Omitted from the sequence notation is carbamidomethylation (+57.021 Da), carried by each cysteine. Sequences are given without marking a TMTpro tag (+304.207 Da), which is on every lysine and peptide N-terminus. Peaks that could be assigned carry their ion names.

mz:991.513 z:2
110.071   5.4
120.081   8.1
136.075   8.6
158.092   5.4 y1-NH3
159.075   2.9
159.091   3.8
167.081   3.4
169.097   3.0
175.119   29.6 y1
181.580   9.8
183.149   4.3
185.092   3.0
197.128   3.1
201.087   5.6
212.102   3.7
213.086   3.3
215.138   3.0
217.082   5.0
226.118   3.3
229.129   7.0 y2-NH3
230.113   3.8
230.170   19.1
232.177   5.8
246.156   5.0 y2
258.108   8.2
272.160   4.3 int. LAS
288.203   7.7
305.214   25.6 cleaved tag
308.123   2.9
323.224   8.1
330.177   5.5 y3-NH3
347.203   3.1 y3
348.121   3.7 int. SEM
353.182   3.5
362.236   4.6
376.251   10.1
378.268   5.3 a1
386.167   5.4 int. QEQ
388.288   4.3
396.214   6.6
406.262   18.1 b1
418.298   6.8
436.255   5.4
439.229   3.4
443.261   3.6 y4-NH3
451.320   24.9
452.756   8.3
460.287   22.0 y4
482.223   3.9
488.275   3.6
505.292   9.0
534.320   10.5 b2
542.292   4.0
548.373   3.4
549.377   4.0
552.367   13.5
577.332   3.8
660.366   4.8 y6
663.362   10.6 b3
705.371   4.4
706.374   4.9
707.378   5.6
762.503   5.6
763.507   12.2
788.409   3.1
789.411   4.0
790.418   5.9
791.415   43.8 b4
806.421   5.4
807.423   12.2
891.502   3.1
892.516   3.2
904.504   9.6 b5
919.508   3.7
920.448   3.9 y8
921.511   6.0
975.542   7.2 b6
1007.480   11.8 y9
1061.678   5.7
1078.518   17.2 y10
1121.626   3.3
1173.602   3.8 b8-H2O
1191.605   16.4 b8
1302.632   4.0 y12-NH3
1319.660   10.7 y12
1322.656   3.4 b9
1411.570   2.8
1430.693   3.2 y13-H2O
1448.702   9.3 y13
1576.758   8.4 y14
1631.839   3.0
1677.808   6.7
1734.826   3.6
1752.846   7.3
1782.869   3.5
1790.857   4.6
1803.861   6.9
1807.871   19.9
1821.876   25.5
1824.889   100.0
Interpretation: TQEQLASEMAELTAR
Probability correct: 99%
Mods: only the fixed ones | Molecular formula: C76[13C]7H141N21[15N]2O30S | Calculated monoisotopic mass: 1981.0111 Da | Explained intensity: 38% | Bonds covered: 13 of 14 | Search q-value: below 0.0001 | Species: Mus musculus | Precursor neutral mass: 1981.011 Da | Residues whose order the peaks leave open: A10-E11

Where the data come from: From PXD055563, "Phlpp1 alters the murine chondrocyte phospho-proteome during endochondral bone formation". Sample source (organism): Mus musculus. Conditions of this sample: material: chondrocytes; extract: total protein (unenriched); fraction: 05. Digestion was done with trypsin. Mass spectrometer used: Orbitrap Fusion Lumos.